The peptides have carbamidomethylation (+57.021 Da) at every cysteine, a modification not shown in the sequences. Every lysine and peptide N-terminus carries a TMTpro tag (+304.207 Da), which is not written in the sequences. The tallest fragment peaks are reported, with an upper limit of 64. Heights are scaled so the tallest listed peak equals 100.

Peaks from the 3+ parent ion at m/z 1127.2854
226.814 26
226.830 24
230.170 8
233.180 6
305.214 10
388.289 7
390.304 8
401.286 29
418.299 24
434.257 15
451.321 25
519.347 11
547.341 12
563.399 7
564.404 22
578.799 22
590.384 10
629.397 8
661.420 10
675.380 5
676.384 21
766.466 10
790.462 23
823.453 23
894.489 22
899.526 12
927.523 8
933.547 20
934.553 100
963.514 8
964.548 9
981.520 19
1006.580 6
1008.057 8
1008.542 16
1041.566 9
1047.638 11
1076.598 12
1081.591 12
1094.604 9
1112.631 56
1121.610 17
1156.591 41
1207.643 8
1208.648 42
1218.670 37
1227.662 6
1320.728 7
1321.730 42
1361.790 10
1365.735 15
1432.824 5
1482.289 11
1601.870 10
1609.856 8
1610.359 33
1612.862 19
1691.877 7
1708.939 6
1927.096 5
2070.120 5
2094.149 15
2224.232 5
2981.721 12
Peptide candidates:
  ITAAEHNDPTVEKFPISYEIDILR (99%)
Theoretical neutral mass: 3378.8321 Da; Error: +0.7 ppm; Bond coverage: 16 of 23; From protein: NADH-quinone oxidoreductase subunit I (nuoI, Q6MIR9); Residues: 88-111
What each peak is:
- cleaved tag, 305.21
- a1, 390.30
- y3, 401.29
- b1, 418.30
- b2, 519.35
- b8^2, 578.80
- b3, 590.38
- y5, 629.40
- b4, 661.42
- b5, 790.46
- y12^2, 899.53
- b6, 927.52
- b13^2, 1008.06
- y8, 1008.54
- b7, 1041.57
- b14^2, 1081.59
- y16^2, 1112.63
- y9, 1121.61
- b8, 1156.59
- y10, 1218.67
- y11, 1365.74
- y13, 1927.10
Further peaks fit a co-eluting peptide: EIEFASLNIPASDIK (2+), giving y1 451.32, b2 547.34, y2 564.40, b3 676.38, y4 766.47, b4 823.45, b5 894.49, y6 934.55, b6 981.52, y7 1047.64, b7 1094.60, b8 1208.65, b9 1321.73, y10 1361.79, y11 1432.82, b13 1691.88, y13 1708.94

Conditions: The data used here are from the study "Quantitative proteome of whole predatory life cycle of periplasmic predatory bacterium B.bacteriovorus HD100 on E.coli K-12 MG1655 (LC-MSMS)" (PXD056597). Derived from Bdellovibrio bacteriovorus HD100. Sample details: strain: HD100 and K-12 MG1655; material: cell pellet; genotype: wild type; medium: Ca/HEPES buffer. The protease used was trypsin. Tandem mass spectra were obtained on Orbitrap Fusion Lumos.